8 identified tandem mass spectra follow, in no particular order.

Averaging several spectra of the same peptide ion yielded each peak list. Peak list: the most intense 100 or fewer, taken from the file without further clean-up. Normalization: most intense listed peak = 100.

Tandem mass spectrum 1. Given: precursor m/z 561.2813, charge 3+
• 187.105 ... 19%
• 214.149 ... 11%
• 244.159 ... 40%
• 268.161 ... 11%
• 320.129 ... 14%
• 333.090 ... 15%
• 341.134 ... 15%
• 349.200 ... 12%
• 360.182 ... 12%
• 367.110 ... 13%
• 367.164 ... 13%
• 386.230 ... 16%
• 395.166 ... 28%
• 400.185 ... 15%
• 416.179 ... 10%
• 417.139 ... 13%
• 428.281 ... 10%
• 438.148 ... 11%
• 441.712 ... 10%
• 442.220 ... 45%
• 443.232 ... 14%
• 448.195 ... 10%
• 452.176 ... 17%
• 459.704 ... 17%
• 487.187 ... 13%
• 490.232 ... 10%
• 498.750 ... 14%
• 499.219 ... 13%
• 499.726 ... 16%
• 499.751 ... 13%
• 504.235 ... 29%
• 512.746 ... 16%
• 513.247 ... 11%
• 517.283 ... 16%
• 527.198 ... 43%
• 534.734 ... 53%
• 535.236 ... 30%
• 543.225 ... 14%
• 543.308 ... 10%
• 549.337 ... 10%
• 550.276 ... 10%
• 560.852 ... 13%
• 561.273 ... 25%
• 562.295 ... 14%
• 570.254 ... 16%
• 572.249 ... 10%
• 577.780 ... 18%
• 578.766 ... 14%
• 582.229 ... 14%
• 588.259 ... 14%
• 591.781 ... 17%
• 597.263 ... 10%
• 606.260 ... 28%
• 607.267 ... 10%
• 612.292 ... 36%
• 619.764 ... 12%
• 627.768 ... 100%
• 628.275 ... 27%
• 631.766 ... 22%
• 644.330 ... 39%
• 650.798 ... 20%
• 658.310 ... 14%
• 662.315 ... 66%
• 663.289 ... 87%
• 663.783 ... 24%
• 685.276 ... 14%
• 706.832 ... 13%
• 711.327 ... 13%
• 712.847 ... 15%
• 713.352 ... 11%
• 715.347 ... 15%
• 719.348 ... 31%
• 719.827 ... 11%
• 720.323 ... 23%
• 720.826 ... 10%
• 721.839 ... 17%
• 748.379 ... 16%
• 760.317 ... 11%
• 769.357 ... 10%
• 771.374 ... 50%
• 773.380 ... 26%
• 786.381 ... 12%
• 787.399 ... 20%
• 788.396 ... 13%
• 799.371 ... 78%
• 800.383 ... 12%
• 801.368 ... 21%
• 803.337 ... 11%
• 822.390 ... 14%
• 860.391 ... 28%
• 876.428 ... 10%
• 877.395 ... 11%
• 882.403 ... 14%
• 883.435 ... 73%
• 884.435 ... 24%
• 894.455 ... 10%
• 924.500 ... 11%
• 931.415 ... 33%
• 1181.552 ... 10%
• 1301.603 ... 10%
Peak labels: 244.16 (y_2 +PK), 428.28 (y_4 +AL), 543.31 (y_5 +D), 658.31 (y_6 +D), 786.38 (y_7 +Q), 883.44 (y_8 +P), 442.22 (y_8 2+), 644.33 (y_12 2+), 712.85 (y_13 2+ +H), 748.38 (y_14 2+ +A), 395.17 (b_4), 452.18 (b_5 +G), 662.32 (b_7 +PL), 799.37 (b_8 +H), 400.19 (b_8 2+), 512.75 (b_10 2+ +PQ), 570.25 (b_11 2+ +D), 627.77 (b_12 2+ +D), 663.29 (b_13 2+ +A), 719.83 (b_14 2+ +L), 769.36 (y_7-NH3), 504.24 (b_10-NH3 2+), 711.33 (b_14-NH3 2+), 367.16 (a_4), 771.37 (a_8), 561.27 (precursor 3+), 268.16 (internal-GPL), 341.13 (internal-PQD), 527.20 (internal-PQDDA), 513.25 (b_10 2+ isotope), 628.28 (b_12 2+ isotope), 663.78 (b_13 2+ isotope), 713.35 (y_13 2+ isotope), 800.38 (b_8 isotope), 884.44 (y_8 isotope)
First choice: DAAHGPLHPQDDALPK - secure
Calculated monoisotopic mass: 1680.8220 Da | Order not shown by the fragments: D1-A2, P6-L7, P15-K16

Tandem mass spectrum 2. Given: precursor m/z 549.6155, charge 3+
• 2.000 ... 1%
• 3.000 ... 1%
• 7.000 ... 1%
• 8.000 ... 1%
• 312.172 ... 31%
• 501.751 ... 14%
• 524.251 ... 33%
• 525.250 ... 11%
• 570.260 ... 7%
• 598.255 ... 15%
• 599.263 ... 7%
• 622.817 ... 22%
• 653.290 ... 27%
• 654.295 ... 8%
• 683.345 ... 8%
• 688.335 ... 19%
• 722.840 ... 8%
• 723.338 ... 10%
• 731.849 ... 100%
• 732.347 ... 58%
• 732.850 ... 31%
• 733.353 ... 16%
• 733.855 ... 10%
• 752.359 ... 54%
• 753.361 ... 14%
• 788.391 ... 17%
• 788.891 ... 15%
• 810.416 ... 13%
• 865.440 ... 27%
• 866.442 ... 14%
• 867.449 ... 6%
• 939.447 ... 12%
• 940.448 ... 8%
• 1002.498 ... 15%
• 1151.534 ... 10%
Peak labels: 312.17 (y_2 +HR), 524.25 (y_4 +PD), 653.29 (y_5 +E), 752.36 (y_6 +V), 865.44 (y_7 +L), 1002.50 (y_8 +H), 501.75 (y_8 2+), 622.82 (y_10 2+ +LE), 688.34 (y_11 2+ +M), 731.85 (y_12 2+ +S), 788.39 (y_13 2+ +L), 722.84 (y_12-H2O 2+), 723.34 (y_12-NH3 2+), 525.25 (y_4 isotope), 654.30 (y_5 isotope), 732.35 (y_12 2+ isotope), 732.85 (y_12 2+ 2nd isotope), 733.35 (y_12 2+ 3rd isotope), 753.36 (y_6 isotope), 788.89 (y_13 2+ isotope), 866.44 (y_7 isotope), 867.45 (y_7 2nd isotope)
First choice: ALSMLEHLVEPDHR - secure
Calculated monoisotopic mass: 1645.8246 Da | Order not shown by the fragments: L5-E6, P11-D12, H13-R14

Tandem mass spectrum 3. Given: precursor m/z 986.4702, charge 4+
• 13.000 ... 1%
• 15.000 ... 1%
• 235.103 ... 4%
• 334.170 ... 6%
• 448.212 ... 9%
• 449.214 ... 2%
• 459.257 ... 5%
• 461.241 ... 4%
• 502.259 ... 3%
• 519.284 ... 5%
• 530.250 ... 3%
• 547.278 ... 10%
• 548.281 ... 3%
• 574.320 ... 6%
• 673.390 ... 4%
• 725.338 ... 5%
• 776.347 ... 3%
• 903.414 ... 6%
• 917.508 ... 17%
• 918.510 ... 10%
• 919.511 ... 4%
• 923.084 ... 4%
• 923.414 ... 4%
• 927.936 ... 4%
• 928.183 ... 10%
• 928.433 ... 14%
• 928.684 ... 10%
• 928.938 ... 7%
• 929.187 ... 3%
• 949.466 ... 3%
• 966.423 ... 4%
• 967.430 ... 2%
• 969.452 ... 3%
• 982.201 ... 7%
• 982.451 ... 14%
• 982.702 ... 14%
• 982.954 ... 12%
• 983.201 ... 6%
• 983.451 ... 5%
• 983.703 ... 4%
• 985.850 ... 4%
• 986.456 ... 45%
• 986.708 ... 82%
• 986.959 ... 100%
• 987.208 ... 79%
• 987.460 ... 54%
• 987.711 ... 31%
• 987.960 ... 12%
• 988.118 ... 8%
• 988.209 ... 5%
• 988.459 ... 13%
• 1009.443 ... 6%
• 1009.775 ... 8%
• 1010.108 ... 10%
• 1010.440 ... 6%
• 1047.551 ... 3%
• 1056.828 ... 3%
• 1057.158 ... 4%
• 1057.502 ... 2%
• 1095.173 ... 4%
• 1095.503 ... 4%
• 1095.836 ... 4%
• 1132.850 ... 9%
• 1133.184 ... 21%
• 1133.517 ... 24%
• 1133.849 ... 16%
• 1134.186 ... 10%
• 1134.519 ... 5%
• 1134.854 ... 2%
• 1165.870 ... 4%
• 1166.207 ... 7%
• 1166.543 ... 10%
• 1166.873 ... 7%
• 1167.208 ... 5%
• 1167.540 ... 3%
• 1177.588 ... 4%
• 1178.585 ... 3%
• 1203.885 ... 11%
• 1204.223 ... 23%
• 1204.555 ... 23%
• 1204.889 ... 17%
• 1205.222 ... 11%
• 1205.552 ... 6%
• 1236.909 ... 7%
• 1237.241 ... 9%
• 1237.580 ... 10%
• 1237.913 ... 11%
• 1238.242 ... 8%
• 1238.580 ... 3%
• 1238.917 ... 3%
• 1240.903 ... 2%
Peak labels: 461.24 (y_4), 574.32 (y_5 +I), 673.39 (y_6 +V), 917.51 (y_8 +PF), 459.26 (y_8 2+), 1177.59 (y_10 +ME), 1132.85 (y_28 3+), 1165.87 (y_29 3+ +V), 1203.89 (y_30 3+ +N), 1236.91 (y_31 3+ +V), 927.94 (y_31 4+), 235.10 (b_2 +AY), 334.17 (b_3 +V), 448.21 (b_4 +N), 547.28 (b_5 +V), 776.35 (b_7 +ND), 966.42 (b_24 3+), 1009.44 (b_25 3+ +E), 530.25 (b_5-NH3), 519.28 (a_5), 982.20 (precursor-NH3 4+), 986.46 (precursor 4+), 449.21 (b_4 isotope), 548.28 (b_5 isotope), 918.51 (y_8 isotope), 919.51 (y_8 2nd isotope), 928.18 (y_31 4+ isotope), 928.43 (y_31 4+ 2nd isotope), 928.68 (y_31 4+ 3rd isotope), 982.45 (precursor-NH3 4+ isotope), 982.70 (precursor-NH3 4+ 2nd isotope), 982.95 (precursor-NH3 4+ 3rd isotope), 986.71 (precursor 4+ isotope), 986.96 (precursor 4+ 2nd isotope), 987.21 (precursor 4+ 3rd isotope), 1009.78 (b_25 3+ isotope), 1010.11 (b_25 3+ 2nd isotope), 1010.44 (b_25 3+ 3rd isotope), 1133.18 (y_28 3+ isotope), 1133.52 (y_28 3+ 2nd isotope), 1133.85 (y_28 3+ 3rd isotope), 1166.21 (y_29 3+ isotope), 1166.54 (y_29 3+ 2nd isotope), 1166.87 (y_29 3+ 3rd isotope), 1178.59 (y_10 isotope), 1204.22 (y_30 3+ isotope), 1204.56 (y_30 3+ 2nd isotope), 1204.89 (y_30 3+ 3rd isotope), 1237.24 (y_31 3+ isotope), 1237.58 (y_31 3+ 2nd isotope), 1237.91 (y_31 3+ 3rd isotope)
First choice: AYVNVNDYC[Carbamidomethyl]WHQGISHWLNTHAVMEPFVIATNR - probable
Calculated monoisotopic mass: 3941.8519 Da | Order not shown by the fragments: A1-Y2, N6-D7, Y8-V23, P26-F27, A30-R33

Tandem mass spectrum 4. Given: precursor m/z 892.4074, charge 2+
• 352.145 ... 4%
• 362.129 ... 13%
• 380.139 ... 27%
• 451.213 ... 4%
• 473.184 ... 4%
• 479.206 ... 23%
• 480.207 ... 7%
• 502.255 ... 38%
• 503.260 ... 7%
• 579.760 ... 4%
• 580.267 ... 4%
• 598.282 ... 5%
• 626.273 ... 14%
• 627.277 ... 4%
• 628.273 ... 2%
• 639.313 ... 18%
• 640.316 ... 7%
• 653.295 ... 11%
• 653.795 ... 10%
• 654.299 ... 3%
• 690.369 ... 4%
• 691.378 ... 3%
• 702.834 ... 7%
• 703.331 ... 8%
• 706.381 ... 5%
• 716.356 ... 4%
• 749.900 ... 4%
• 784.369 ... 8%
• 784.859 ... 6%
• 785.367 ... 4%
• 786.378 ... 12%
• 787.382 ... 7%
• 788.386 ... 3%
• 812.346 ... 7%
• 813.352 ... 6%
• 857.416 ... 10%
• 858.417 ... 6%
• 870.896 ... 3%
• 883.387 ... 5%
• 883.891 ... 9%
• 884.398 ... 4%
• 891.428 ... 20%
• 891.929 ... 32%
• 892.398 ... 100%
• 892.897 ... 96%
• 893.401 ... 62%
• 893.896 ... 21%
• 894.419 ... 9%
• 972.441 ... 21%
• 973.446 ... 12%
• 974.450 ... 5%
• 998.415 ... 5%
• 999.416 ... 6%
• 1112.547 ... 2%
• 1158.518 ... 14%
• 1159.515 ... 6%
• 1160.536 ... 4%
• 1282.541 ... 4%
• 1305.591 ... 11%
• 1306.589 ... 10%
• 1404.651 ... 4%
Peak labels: 502.26 (y_4), 639.31 (y_5 +H), 786.38 (y_6 +F), 857.42 (y_7 +A), 972.44 (y_8 +D), 1158.52 (y_9 +W), 579.76 (y_9 2+), 1305.59 (y_10 +F), 653.30 (y_10 2+), 1404.65 (y_11 +V), 702.83 (y_11 2+), 784.37 (y_12 2+ +Y), 380.14 (b_3 +DTY), 479.21 (b_4 +V), 626.27 (b_5 +F), 812.35 (b_6 +W), 998.42 (b_8 +DA), 1282.54 (b_10 +FH), 362.13 (b_3-H2O), 352.15 (a_3), 451.21 (a_4), 598.28 (a_5), 883.39 (precursor-H2O 2+), 883.89 (precursor-NH3 2+), 892.40 (precursor 2+), 480.21 (b_4 isotope), 503.26 (y_4 isotope), 580.27 (y_9 2+ isotope), 627.28 (b_5 isotope), 628.27 (b_5 2nd isotope), 640.32 (y_5 isotope), 653.80 (y_10 2+ isotope), 654.30 (y_10 2+ 2nd isotope), 703.33 (y_11 2+ isotope), 784.86 (y_12 2+ isotope), 785.37 (y_12 2+ 2nd isotope), 787.38 (y_6 isotope), 788.39 (y_6 2nd isotope), 813.35 (b_6 isotope), 858.42 (y_7 isotope), 884.40 (precursor-NH3 2+ isotope), 892.90 (precursor 2+ isotope), 893.40 (precursor 2+ 2nd isotope), 893.90 (precursor 2+ 3rd isotope), 973.45 (y_8 isotope), 974.45 (y_8 2nd isotope), 1159.52 (y_9 isotope), 1160.54 (y_9 2nd isotope), 1306.59 (y_10 isotope)
First choice: DTYVFWDAFHPTER - secure
Calculated monoisotopic mass: 1782.8002 Da | Order not shown by the fragments: D1-T2, P11-R14

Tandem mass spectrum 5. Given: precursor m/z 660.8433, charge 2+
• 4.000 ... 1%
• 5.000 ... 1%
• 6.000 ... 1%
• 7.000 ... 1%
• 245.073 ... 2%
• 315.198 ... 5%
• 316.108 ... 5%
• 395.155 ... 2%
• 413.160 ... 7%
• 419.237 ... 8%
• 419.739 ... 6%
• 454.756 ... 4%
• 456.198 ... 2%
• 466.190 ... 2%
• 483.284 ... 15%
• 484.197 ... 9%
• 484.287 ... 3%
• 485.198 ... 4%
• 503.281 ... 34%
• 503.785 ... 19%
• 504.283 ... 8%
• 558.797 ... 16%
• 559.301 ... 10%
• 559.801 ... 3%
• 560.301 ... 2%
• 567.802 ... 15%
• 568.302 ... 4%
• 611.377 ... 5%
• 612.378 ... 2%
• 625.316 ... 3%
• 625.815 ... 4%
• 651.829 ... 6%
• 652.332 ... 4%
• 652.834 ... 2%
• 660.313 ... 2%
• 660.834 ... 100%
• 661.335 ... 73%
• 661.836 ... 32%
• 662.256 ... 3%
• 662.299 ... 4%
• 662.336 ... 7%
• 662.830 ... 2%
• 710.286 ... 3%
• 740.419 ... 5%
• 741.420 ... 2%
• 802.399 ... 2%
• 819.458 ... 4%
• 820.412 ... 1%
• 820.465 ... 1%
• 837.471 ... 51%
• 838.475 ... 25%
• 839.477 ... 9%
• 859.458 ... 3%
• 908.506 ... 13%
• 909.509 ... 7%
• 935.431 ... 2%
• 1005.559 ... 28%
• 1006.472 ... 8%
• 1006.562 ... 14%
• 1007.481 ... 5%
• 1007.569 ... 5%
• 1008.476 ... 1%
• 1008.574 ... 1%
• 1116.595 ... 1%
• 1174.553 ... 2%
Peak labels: 315.20 (y_3 +PAK), 483.28 (y_5 +PA), 611.38 (y_6 +K), 740.42 (y_7 +E), 837.47 (y_8 +P), 419.24 (y_8 2+), 908.51 (y_9 +A), 454.76 (y_9 2+), 1005.56 (y_10 +P), 503.28 (y_10 2+), 567.80 (y_11 2+ +E), 625.32 (y_12 2+ +D), 316.11 (b_3 +ADE), 413.16 (b_4 +P), 484.20 (b_5 +A), 710.29 (b_7 +PE), 935.43 (b_9 +KP), 1006.47 (b_10 +A), 1174.55 (b_12 +PA), 819.46 (y_8-H2O), 1116.60 (y_11-H2O), 558.80 (y_11-H2O 2+), 395.16 (b_4-H2O), 466.19 (b_5-H2O), 456.20 (a_5), 651.83 (precursor-H2O 2+), 660.83 (precursor 2+), 245.07 (internal-DE), 419.74 (y_8 2+ isotope), 484.29 (y_5 isotope), 485.20 (b_5 isotope), 503.79 (y_10 2+ isotope), 504.28 (y_10 2+ 2nd isotope), 559.30 (y_11-H2O 2+ isotope), 559.80 (y_11-H2O 2+ 2nd isotope), 560.30 (y_11-H2O 2+ 3rd isotope), 568.30 (y_11 2+ isotope), 612.38 (y_6 isotope), 625.82 (y_12 2+ isotope), 652.33 (precursor-H2O 2+ isotope), 652.83 (precursor-H2O 2+ 2nd isotope), 661.34 (precursor 2+ isotope), 661.84 (precursor 2+ 2nd isotope), 662.34 (precursor 2+ 3rd isotope), 741.42 (y_7 isotope), 820.47 (y_8-H2O isotope), 838.48 (y_8 isotope), 839.48 (y_8 2nd isotope), 909.51 (y_9 isotope), 1006.56 (y_10 isotope), 1007.48 (b_10 isotope), 1007.57 (y_10 2nd isotope), 1008.48 (b_10 2nd isotope), 1008.57 (y_10 3rd isotope)
First choice: ADEPAPEKPAPAK - secure
Calculated monoisotopic mass: 1319.6721 Da | Order not shown by the fragments: P11-A12

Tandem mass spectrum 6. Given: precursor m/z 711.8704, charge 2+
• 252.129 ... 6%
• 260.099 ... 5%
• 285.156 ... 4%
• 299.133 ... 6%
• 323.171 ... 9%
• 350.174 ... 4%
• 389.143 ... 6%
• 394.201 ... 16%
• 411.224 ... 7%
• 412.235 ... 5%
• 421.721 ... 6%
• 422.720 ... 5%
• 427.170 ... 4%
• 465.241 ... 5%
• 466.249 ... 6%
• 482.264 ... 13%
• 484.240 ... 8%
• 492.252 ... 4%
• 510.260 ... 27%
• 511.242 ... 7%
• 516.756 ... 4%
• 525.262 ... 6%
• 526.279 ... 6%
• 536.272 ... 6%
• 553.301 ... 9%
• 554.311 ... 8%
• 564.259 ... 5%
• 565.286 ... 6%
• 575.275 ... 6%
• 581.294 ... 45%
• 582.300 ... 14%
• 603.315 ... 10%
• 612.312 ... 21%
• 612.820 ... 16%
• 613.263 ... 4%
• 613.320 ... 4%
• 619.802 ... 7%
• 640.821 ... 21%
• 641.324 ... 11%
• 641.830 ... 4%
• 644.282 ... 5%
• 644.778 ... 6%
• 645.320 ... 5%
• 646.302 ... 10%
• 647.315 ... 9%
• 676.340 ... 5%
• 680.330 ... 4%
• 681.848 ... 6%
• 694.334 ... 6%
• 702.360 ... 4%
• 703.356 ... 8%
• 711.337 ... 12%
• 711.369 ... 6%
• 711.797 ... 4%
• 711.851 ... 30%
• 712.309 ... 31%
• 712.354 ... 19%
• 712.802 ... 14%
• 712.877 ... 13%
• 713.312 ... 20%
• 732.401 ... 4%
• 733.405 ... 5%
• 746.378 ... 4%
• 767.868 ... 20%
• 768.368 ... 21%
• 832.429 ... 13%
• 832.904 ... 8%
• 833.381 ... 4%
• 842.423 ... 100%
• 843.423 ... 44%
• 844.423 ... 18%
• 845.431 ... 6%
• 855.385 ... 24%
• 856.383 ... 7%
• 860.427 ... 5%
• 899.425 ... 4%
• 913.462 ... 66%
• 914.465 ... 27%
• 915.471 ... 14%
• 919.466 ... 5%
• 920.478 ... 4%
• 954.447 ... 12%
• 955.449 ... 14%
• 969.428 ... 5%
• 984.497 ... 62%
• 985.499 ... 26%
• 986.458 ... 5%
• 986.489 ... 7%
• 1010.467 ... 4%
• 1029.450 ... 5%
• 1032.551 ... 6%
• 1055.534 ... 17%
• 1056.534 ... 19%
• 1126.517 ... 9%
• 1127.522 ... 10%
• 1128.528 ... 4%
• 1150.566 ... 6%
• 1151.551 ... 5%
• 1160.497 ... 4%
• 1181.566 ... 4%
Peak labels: 575.28 (y_5), 646.30 (y_6 +A), 842.42 (y_8 +PV), 421.72 (y_8 2+), 913.46 (y_9 +A), 984.50 (y_10 +A), 1055.53 (y_11 +A), 612.31 (y_13 2+ +PA), 640.82 (y_14 2+ +G), 676.34 (y_15 2+ +A), 510.26 (b_7), 581.29 (b_8 +A), 484.24 (y_10-NH3 2+), 603.32 (y_13-H2O 2+), 350.17 (b_5-H2O), 492.25 (b_7-H2O), 482.26 (a_7), 553.30 (a_8), 703.36 (precursor-NH3 2+), 711.85 (precursor 2+), 285.16 (internal-AAAA), 582.30 (b_8 isotope), 612.82 (y_13 2+ isotope), 613.32 (y_13 2+ 2nd isotope), 641.32 (y_14 2+ isotope), 641.83 (y_14 2+ 2nd isotope), 712.35 (precursor 2+ isotope), 843.42 (y_8 isotope), 844.42 (y_8 2nd isotope), 845.43 (y_8 3rd isotope), 914.47 (y_9 isotope), 915.47 (y_9 2nd isotope), 985.50 (y_10 isotope), 986.49 (y_10 2nd isotope), 1056.53 (y_11 isotope)
First choice: AAGPAAAAPVADLDGR - secure
Calculated monoisotopic mass: 1421.7263 Da | Order not shown by the fragments: P4-A5, P9-V10, D12-R16

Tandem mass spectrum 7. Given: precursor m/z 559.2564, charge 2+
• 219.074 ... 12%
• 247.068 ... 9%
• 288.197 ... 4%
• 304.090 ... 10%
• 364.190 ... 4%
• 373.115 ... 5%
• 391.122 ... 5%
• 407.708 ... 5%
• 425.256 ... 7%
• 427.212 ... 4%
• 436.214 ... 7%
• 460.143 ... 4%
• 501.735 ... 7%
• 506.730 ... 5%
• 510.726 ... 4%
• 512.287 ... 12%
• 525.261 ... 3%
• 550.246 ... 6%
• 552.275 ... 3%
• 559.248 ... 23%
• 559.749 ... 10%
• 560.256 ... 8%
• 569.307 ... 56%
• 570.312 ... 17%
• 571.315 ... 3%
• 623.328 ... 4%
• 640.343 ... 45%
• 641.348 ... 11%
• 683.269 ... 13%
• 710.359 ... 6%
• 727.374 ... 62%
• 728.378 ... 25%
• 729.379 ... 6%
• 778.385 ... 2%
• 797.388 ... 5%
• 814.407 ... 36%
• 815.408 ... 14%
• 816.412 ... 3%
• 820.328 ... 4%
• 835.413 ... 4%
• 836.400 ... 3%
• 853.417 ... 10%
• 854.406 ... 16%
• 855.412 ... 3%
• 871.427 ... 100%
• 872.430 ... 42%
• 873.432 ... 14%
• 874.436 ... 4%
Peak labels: 288.20 (y_2 +IR), 425.26 (y_3 +H), 512.29 (y_4 +S), 569.31 (y_5 +G), 640.34 (y_6 +A), 727.37 (y_7 +S), 364.19 (y_7 2+), 814.41 (y_8 +S), 407.71 (y_8 2+), 871.43 (y_9 +G), 436.21 (y_9 2+), 501.74 (y_10 2+ +M), 247.07 (b_2 +DM), 304.09 (b_3 +G), 391.12 (b_4 +S), 552.28 (y_5-NH3), 797.39 (y_8-NH3), 853.42 (y_9-H2O), 854.41 (y_9-NH3), 427.21 (y_9-H2O 2+), 373.12 (b_4-H2O), 460.14 (b_5-H2O), 219.07 (a_2), 550.25 (precursor-H2O 2+), 559.25 (precursor 2+), 559.75 (precursor 2+ isotope), 560.26 (precursor 2+ 2nd isotope), 570.31 (y_5 isotope), 571.32 (y_5 2nd isotope), 641.35 (y_6 isotope), 728.38 (y_7 isotope), 729.38 (y_7 2nd isotope), 815.41 (y_8 isotope), 816.41 (y_8 2nd isotope), 855.41 (y_9-NH3 isotope), 872.43 (y_9 isotope), 873.43 (y_9 2nd isotope), 874.44 (y_9 3rd isotope)
First choice: DMGSSAGSHIR - secure
Calculated monoisotopic mass: 1116.4982 Da | Order not shown by the fragments: I10-R11

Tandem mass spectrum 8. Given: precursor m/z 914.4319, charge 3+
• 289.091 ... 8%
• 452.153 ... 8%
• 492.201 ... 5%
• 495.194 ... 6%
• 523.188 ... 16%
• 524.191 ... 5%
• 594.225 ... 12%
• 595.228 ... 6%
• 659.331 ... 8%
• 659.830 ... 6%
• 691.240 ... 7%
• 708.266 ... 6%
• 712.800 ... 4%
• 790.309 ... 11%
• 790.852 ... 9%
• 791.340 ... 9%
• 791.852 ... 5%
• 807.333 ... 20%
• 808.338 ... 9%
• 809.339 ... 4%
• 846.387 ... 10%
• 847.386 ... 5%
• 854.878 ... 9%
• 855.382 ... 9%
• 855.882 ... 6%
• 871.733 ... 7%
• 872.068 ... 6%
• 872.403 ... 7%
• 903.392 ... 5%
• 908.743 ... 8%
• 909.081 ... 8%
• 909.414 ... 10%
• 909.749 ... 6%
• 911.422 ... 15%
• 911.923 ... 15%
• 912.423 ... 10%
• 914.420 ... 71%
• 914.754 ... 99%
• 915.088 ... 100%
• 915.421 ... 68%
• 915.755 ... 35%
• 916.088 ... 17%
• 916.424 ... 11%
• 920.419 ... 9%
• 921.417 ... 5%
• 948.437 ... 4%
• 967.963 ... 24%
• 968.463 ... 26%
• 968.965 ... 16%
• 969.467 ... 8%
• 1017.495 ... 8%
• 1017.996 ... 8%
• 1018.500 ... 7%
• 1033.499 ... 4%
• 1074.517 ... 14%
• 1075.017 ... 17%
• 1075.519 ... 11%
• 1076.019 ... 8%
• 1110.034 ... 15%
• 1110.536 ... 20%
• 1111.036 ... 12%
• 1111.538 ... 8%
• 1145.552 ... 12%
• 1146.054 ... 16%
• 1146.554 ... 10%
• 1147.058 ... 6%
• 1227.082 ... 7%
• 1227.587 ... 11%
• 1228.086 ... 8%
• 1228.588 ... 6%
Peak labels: 492.20 (y_4), 846.39 (y_7 +PEK), 712.80 (y_12 2+), 790.85 (y_13 2+ +R), 854.88 (y_14 2+ +Q), 911.42 (y_15 2+ +I), 967.96 (y_16 2+ +I), 1017.50 (y_17 2+ +V), 1074.52 (y_18 2+ +N), 1110.03 (y_19 2+ +A), 1145.55 (y_20 2+ +A), 1227.08 (y_21 2+ +Y), 871.73 (y_22 3+ +C[Carbamidomethyl]), 289.09 (b_3 +AGC[Carbamidomethyl]), 452.15 (b_4 +Y), 523.19 (b_5 +A), 594.23 (b_6 +A), 708.27 (b_7 +N), 807.33 (b_8 +V), 920.42 (b_9 +I), 1033.50 (b_10 +I), 659.33 (b_12 2+ +QR), 948.44 (b_17 2+), 691.24 (b_7-NH3), 790.31 (b_8-NH3), 903.39 (b_9-NH3), 495.19 (a_5), 908.74 (precursor-NH3 3+), 914.42 (precursor 3+), 524.19 (b_5 isotope), 595.23 (b_6 isotope), 659.83 (b_12 2+ isotope), 808.34 (b_8 isotope), 809.34 (b_8 2nd isotope), 847.39 (y_7 isotope), 855.38 (y_14 2+ isotope), 855.88 (y_14 2+ 2nd isotope), 872.07 (y_22 3+ isotope), 872.40 (y_22 3+ 2nd isotope), 909.08 (precursor-NH3 3+ isotope), 909.41 (precursor-NH3 3+ 2nd isotope), 909.75 (precursor-NH3 3+ 3rd isotope), 911.92 (y_15 2+ isotope), 912.42 (y_15 2+ 2nd isotope), 914.75 (precursor 3+ isotope), 915.09 (precursor 3+ 2nd isotope), 915.42 (precursor 3+ 3rd isotope), 921.42 (b_9 isotope), 968.46 (y_16 2+ isotope), 968.97 (y_16 2+ 2nd isotope), 969.47 (y_16 2+ 3rd isotope), 1018.00 (y_17 2+ isotope), 1018.50 (y_17 2+ 2nd isotope), 1075.02 (y_18 2+ isotope), 1075.52 (y_18 2+ 2nd isotope), 1076.02 (y_18 2+ 3rd isotope), 1110.54 (y_19 2+ isotope), 1111.04 (y_19 2+ 2nd isotope), 1111.54 (y_19 2+ 3rd isotope), 1146.05 (y_20 2+ isotope), 1146.55 (y_20 2+ 2nd isotope), 1147.06 (y_20 2+ 3rd isotope), 1227.59 (y_21 2+ isotope), 1228.09 (y_21 2+ 2nd isotope), 1228.59 (y_21 2+ 3rd isotope)
First choice: AGC[Carbamidomethyl]YAANVIIQRPGC[Carbamidomethyl]TYPEKPDFN - secure
Calculated monoisotopic mass: 2740.2738 Da | Order not shown by the fragments: A1-G2, P13-Y17, P18-K20, P21-N24

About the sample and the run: The material is from Zea mays. Ion dissociation was performed by CID.